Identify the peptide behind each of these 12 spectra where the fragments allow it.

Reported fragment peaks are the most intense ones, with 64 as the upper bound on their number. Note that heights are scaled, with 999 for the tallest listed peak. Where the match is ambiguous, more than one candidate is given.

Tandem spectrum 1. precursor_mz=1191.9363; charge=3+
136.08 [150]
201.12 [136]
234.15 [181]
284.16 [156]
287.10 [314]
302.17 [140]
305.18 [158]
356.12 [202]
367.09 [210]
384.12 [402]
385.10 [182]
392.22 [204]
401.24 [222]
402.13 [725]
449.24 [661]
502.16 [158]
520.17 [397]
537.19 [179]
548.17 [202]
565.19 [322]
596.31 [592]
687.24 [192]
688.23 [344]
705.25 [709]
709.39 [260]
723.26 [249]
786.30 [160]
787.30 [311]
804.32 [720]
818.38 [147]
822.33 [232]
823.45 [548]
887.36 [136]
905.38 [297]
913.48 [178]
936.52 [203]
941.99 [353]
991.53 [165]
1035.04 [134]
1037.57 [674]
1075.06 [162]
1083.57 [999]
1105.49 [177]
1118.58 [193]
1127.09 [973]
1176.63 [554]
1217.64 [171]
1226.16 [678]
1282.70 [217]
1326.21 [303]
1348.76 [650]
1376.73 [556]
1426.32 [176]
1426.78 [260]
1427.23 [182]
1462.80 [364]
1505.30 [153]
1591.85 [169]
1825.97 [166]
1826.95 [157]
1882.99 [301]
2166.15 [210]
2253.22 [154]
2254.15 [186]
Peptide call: N[Deamidated]GNDYGTVTSIVVSPSVGPHENPTITINLFGSASK
ID confidence: 90%
Competing matches: NGN[Deamidated]DYGTVTSIVVSPSVGPHENPTITINLFGSASK (5%)
Annotated peaks, assuming the first:
- 1083.57: y21(2+)
- 1127.09: y22(2+)
- 402.13: b4
- 804.32: b8-H2O
- 705.25: b7-H2O
- 1226.16: y24(2+)
- 1037.57: y10
- 449.24: y5
- 1348.76: y13
- 596.31: y6
- 1376.73: y27(2+)
- 1176.63: y23(2+)
- 823.45: y8
- 384.12: b4-H2O
- 1462.80: y14
- 941.99: y18(2+)
- 565.19: b5
- 287.10: b3
- 1326.21: y26(2+)
- 1882.99: y18
- 905.38: b9-H2O
- 709.39: y7
- 723.26: b7
- 822.33: b8
- 401.24: VTSI internal
- 1282.70: y25(2+)
- 2166.15: y21
- 392.22: y4
- 936.52: y9
- 548.17: b5-NH3
- 1118.58: y22-NH3(2+)
- 385.10: b4-NH3
- 234.15: y2
- 537.19: a5
- 913.48: y17(2+)
- 1105.49: b11-H2O
- 1217.64: y24-NH3(2+)
- 1591.85: y15
- 1825.97: y17
- 991.53: y19(2+)
- 1075.06: y21-NH3(2+)
- 305.18: y3
- 284.16: VSP internal
- 1505.30: y30(2+)
- 136.08: Y immonium
- 302.17: TVT internal
- 201.12: TV internal
- 1035.04: y20(2+)

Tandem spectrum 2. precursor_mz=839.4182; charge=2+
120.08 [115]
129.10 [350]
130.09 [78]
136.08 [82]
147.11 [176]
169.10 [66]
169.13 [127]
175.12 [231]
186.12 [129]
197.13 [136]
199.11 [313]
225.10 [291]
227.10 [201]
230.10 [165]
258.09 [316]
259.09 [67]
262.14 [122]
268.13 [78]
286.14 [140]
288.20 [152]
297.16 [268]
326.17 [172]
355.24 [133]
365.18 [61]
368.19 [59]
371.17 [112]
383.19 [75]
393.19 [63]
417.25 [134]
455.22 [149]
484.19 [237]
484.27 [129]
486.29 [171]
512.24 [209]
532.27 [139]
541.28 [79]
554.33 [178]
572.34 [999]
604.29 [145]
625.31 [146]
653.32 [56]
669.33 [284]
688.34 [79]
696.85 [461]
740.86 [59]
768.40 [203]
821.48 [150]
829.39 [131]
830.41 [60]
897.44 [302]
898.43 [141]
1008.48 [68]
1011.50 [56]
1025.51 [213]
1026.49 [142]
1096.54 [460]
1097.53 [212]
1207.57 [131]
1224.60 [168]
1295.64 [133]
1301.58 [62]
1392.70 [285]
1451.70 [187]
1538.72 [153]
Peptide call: [Formyl]-VASPAQAQEVHDELR
ID confidence: 85%
Annotated peaks:
- 696.85: y12(2+)
- 1096.54: y9
- 199.11: b2
- 897.44: y7
- 1392.70: y12
- 669.33: y5
- 297.16: PAQ internal
- 175.12: y1
- 1025.51: y8
- 768.40: y6
- 1224.60: y10
- 288.20: y2
- 604.29: y10-NH3(2+)
- 286.14: b3
- 532.27: y4
- 417.25: y3
- 1295.64: y11
- 1207.57: y10-NH3
- 688.34: y12-NH3(2+)
- 268.13: b3-H2O
- 383.19: b4
- 1008.48: y8-NH3
- 365.18: b4-H2O
- 830.41: precursor-H2O(2+)
- 368.19: PAQA internal
- 653.32: b7

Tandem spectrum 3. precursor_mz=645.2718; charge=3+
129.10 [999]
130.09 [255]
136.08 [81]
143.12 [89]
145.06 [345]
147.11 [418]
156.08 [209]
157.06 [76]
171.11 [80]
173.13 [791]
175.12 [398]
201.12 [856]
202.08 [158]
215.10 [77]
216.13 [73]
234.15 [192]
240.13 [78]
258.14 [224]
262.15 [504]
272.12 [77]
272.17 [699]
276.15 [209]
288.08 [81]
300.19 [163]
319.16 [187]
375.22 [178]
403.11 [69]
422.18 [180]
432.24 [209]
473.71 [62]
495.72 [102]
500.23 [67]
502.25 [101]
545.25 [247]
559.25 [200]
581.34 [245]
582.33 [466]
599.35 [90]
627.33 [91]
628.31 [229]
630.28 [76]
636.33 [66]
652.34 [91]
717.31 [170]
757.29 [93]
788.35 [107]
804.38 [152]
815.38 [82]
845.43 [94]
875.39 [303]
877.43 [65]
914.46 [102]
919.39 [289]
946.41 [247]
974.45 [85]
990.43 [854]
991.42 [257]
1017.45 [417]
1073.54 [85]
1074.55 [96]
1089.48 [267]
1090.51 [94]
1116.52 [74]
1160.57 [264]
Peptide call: SGGDDDGDVVAASASAHHEH
ID confidence: 99%
Annotated peaks:
- 1017.45: y10
- 145.06: b2
- 875.39: y8
- 946.41: y9
- 156.08: y1
- 422.18: y3
- 717.31: y6
- 202.08: b3
- 788.35: y7
- 630.28: y5
- 1116.52: y11
- 500.23: y10-H2O(2+)
- 473.71: y9(2+)

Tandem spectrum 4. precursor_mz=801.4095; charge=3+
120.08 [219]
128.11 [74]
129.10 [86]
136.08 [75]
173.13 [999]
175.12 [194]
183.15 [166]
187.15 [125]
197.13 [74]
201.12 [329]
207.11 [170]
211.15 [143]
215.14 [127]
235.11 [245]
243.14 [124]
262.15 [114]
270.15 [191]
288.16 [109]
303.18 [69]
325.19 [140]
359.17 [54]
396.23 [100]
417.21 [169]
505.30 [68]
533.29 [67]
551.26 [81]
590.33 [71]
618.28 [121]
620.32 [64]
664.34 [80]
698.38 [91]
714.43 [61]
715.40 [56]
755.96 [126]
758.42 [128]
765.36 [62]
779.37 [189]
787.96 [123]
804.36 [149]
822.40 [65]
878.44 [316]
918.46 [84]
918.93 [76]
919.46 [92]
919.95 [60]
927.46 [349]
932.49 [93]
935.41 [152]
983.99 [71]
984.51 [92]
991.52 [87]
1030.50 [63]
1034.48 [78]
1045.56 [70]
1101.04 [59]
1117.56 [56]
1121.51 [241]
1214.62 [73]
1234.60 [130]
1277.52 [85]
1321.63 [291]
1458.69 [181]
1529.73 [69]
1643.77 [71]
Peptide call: SISFLPINAHSISVMWAQEDR at M+1
ID confidence: 99%
Annotated peaks:
- 173.13: a2
- 927.46: y16(2+)
- 201.12: b2
- 1321.63: y11
- 235.11: SF internal
- 1121.51: y9
- 120.08: F immonium
- 175.12: y1
- 270.15: b3-H2O
- 1458.69: y12
- 207.11: SF-CO internal
- 417.21: b4-H2O
- 183.15: LP-CO internal
- 935.41: y7
- 804.36: y6
- 211.15: LP internal
- 325.19: PIN internal
- 1234.60: y10
- 618.28: y5
- 288.16: b3
- 396.23: PINA internal
- 919.46: b17-NH3(2+)
- 918.46: y16-H2O(2+)
- 1034.48: y8
- 918.93: y16-NH3(2+)
- 983.99: y17(2+)
- 1643.77: y14
- 1529.73: y13
- 533.29: PINAH internal
- 822.40: y14(2+)
- 620.32: PINAHS internal
- 765.36: y13(2+)
- 1101.04: y19(2+)

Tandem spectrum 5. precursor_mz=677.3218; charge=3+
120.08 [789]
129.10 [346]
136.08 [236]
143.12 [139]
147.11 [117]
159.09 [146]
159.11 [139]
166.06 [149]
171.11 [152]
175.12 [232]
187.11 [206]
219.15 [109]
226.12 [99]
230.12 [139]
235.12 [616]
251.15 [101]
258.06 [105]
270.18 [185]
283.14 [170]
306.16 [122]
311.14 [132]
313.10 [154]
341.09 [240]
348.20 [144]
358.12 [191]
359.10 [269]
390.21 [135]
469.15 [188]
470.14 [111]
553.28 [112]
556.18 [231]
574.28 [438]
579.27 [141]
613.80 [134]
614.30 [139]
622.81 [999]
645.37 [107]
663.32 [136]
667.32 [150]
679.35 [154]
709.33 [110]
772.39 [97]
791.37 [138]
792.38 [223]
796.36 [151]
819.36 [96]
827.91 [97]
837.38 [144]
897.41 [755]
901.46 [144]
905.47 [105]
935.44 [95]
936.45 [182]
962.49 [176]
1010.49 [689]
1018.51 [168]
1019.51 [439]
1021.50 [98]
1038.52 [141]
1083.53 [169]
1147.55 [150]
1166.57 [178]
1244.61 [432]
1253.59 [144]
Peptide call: C[Carbamidomethyl]N[Ammonia-loss]TQSVIPHLTENYGASR
ID confidence: 40%
Competing matches: C[Carbamidomethyl]NTQ[Ammonia-loss]SVIPHLTENYGASR (30%)
Annotated peaks, assuming the first:
- 622.81: y11(2+)
- 897.41: y8
- 1010.49: y9
- 235.12: PH internal
- 574.28: y10(2+)
- 1244.61: y11
- 359.10: b3
- 341.09: b3-H2O
- 136.08: Y immonium
- 175.12: y1
- 556.18: b5-H2O
- 187.11: SV internal
- 469.15: b4-H2O
- 679.35: y12(2+)
- 796.36: y7
- 1147.55: y10
- 667.32: y6
- 348.20: IPH internal
- 614.30: y11-NH3(2+)
- 159.11: SV-CO internal
- 230.12: TQ internal
- 390.21: y4
- 613.80: y11-H2O(2+)
- 553.28: y5
- 470.14: b4-NH3
- 258.06: b2
- 251.15: HL internal
- 827.91: y15-NH3(2+)
- 772.39: y14(2+)

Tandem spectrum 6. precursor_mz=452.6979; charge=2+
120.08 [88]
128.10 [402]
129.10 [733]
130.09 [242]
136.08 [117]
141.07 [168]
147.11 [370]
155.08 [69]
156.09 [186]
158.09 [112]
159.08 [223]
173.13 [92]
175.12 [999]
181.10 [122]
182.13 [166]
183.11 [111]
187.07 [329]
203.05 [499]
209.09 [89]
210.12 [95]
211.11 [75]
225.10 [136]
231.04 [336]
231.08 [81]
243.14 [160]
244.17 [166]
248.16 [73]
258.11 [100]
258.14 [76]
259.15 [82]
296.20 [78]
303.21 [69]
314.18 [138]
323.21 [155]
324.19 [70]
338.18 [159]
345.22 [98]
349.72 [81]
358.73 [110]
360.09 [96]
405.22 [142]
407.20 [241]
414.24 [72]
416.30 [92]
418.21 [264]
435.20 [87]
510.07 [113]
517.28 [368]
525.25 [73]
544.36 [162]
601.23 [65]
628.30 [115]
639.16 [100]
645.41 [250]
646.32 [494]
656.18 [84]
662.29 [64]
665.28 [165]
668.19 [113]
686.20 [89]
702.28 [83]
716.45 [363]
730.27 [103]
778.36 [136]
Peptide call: M[Oxidation]E[Dehydrated]EVNER
ID confidence: 90%
Annotated peaks:
- 175.12: y1
- 646.32: y5
- 517.28: y4
- 418.21: y3
- 628.30: y5-H2O
- 158.09: y1-NH3
- 730.27: b6
- 702.28: a6
- 231.08: a2
- 601.23: b5

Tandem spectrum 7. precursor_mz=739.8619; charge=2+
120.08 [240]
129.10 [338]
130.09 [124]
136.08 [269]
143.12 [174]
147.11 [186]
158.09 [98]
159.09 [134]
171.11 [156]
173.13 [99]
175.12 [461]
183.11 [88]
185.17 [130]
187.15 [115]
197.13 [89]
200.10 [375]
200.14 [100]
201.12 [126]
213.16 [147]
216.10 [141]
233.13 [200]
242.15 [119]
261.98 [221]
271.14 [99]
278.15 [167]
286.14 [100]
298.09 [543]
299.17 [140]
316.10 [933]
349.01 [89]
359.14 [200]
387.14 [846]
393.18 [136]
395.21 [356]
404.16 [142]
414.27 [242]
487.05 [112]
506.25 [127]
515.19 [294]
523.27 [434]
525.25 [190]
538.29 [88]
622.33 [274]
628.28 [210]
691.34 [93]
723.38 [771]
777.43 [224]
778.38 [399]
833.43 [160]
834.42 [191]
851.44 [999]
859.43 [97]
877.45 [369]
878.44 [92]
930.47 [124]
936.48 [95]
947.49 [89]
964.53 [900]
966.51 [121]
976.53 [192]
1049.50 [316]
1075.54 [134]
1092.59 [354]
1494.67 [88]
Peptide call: C[Pyro-carbamidomethyl]TAAQLQTVQGYR
ID confidence: 70%
Annotated peaks:
- 851.44: y7
- 316.10: b3
- 964.53: y8
- 387.14: b4
- 723.38: y6
- 298.09: b3-H2O
- 175.12: y1
- 523.27: y4
- 200.10: AQ internal
- 395.21: y3
- 1092.59: y9
- 515.19: b5
- 622.33: y5
- 136.08: Y immonium
- 628.28: b6
- 359.14: a4
- 834.42: y7-NH3
- 833.43: y7-H2O
- 201.12: TV internal
- 242.15: QL internal
- 173.13: TV-CO internal
- 271.14: AAQ internal
- 158.09: y1-NH3
- 947.49: y8-NH3
- 183.11: TV-H2O internal
- 538.29: y9-NH3(2+)

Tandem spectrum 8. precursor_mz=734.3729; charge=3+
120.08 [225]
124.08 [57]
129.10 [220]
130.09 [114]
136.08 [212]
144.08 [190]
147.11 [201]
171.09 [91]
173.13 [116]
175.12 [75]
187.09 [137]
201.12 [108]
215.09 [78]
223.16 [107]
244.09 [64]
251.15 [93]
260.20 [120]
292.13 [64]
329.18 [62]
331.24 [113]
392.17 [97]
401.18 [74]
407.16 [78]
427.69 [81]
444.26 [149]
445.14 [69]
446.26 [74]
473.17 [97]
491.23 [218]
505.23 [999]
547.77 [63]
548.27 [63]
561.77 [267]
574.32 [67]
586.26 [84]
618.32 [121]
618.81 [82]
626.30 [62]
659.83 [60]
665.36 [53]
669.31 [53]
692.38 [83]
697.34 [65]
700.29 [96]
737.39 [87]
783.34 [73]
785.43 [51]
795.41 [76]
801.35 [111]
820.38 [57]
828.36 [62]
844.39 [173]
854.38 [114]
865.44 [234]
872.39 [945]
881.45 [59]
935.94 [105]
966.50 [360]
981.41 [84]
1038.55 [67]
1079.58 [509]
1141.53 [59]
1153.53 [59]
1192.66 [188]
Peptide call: M[Oxidation]LD[Dehydrated]DLNTAHILTGAYQDALK
ID confidence: 40%
Competing matches: M[Oxidation]LDD[Dehydrated]LNTAHILTGAYQDALK (40%)
Annotated peaks, assuming the first:
- 505.23: b9(2+)
- 872.39: b8
- 1079.58: y10
- 966.50: y9
- 561.77: b10(2+)
- 865.44: y8
- 129.10: y1-H2O
- 136.08: Y immonium
- 147.11: y1
- 1192.66: y11
- 844.39: a8
- 618.32: b11(2+)
- 260.20: y2
- 130.09: y1-NH3
- 854.38: b8-H2O
- 331.24: y3
- 801.35: b7
- 223.16: HI-CO internal
- 935.94: b17(2+)
- 473.17: b4
- 251.15: HI internal
- 737.39: y6
- 586.26: b5
- 692.38: y13-NH3(2+)
- 407.16: YQD internal
- 446.26: y4
- 783.34: b7-H2O
- 574.32: y5
- 697.34: b13(2+)
- 244.09: QD internal
- 292.13: YQ internal
- 329.18: LNT internal
- 659.83: b12-H2O(2+)
- 665.36: y12(2+)

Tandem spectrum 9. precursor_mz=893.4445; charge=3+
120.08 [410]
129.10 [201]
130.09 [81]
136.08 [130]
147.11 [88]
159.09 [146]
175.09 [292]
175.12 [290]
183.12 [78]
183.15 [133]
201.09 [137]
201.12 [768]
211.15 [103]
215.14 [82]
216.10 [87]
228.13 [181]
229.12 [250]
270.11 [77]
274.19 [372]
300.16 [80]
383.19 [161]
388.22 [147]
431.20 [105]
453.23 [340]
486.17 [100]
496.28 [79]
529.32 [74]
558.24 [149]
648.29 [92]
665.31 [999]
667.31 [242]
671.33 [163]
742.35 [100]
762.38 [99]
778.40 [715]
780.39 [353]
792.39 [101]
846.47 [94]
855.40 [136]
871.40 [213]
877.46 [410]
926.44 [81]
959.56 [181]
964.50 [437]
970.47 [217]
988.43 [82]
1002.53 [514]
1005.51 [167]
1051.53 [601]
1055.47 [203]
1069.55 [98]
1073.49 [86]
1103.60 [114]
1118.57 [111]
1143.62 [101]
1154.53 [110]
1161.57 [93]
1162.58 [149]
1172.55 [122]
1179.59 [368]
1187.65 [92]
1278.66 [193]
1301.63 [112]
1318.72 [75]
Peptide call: DIW[Oxidation]PTTEEIAEVVQSSVLPDMFR
ID confidence: 75%
Annotated peaks:
- 665.31: y5
- 201.12: a2
- 778.40: y6
- 1051.53: y9
- 964.50: y8
- 120.08: F immonium
- 877.46: y7
- 1179.59: y10
- 780.39: y14-H2O(2+)
- 453.23: y3
- 175.12: y1
- 229.12: b2
- 1278.66: y11
- 228.13: VQ internal
- 671.33: PTTEEI internal
- 1162.58: y10-NH3
- 159.09: W immonium
- 183.15: LP-CO internal
- 1172.55: b10
- 1154.53: b10-H2O
- 431.20: b3
- 211.15: LP internal
- 1161.57: y10-H2O
- 648.29: y5-NH3
- 216.10: QS internal
- 988.43: b8
- 300.16: PTT internal

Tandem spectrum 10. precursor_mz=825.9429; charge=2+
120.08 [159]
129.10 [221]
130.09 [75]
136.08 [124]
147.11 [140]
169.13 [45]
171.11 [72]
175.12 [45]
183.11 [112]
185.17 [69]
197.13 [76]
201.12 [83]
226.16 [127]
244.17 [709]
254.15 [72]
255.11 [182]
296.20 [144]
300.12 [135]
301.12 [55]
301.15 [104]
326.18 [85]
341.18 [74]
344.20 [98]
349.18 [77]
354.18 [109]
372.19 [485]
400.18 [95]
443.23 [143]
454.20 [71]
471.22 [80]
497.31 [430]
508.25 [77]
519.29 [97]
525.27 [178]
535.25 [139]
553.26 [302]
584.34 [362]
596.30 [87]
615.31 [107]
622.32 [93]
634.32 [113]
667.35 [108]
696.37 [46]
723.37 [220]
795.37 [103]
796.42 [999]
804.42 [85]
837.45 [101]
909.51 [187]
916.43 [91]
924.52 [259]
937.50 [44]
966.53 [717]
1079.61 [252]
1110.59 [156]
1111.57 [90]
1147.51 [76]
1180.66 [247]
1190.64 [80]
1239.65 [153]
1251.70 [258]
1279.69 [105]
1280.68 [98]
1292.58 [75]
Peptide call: AGS[Formyl]GVATLGLPDSPGVPK
ID confidence: 65%
Competing matches: [Formyl]-AGSGVATLGLPDSPGVPK (5%)
Annotated peaks, assuming the first:
- 796.42: y8
- 966.53: y10
- 244.17: y2
- 372.19: a5
- 497.31: y5
- 584.34: y6
- 553.26: PDSPGV internal
- 1251.70: y13
- 1079.61: y11
- 1180.66: y12
- 129.10: y1-H2O
- 909.51: y9
- 443.23: a6
- 147.11: y1
- 300.12: PDS internal
- 226.16: y2-H2O
- 667.35: b8-H2O
- 837.45: b10-H2O
- 400.18: b5
- 471.22: b6
- 197.13: VP internal
- 130.09: y1-NH3
- 341.18: SPGV internal
- 254.15: PGV internal
- 171.11: VA internal
- 454.20: PDSPG internal
- 301.12: b4
- 169.13: VP-CO internal

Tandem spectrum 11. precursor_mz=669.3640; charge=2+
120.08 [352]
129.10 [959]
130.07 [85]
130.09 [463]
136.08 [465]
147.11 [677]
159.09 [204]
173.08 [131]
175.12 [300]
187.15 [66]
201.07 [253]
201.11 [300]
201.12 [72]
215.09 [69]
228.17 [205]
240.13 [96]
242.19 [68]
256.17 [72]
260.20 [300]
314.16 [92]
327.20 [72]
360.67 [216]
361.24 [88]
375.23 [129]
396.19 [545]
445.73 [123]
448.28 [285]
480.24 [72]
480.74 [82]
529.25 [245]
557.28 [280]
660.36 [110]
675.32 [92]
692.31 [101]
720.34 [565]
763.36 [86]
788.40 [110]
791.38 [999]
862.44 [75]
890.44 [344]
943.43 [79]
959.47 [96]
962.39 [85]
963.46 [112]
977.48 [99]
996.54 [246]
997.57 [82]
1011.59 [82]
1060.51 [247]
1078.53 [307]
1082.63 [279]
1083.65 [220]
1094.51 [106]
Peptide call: unidentified

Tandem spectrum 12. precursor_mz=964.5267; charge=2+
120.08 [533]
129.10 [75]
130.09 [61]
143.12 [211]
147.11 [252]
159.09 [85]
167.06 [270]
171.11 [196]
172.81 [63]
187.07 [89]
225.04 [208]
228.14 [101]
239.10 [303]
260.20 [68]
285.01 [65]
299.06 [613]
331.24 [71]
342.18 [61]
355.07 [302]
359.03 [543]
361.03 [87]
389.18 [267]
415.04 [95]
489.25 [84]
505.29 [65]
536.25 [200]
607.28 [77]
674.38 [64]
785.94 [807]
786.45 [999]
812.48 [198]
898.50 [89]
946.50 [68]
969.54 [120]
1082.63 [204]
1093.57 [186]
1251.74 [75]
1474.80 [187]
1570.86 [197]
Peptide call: AVGEPPFFLASSVFFAIK at M+1
ID confidence: 99%
Annotated peaks:
- 786.45: y14(2+) M+1
- 785.94: y14(2+)
- 120.08: F immonium
- 147.11: y1
- 143.12: a2
- 1082.63: y10
- 1570.86: y14
- 171.11: b2
- 969.54: y9
- 228.14: b3
- 898.50: y8
- 489.25: PPFF internal
- 129.10: y1-H2O
- 331.24: y3
- 260.20: y2
- 130.09: y1-NH3
- 342.18: PPF internal

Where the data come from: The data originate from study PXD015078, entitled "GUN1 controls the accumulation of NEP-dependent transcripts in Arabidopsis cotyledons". Biological source: Arabidopsis thaliana. enzyme=trypsin. Instrument: Q Exactive.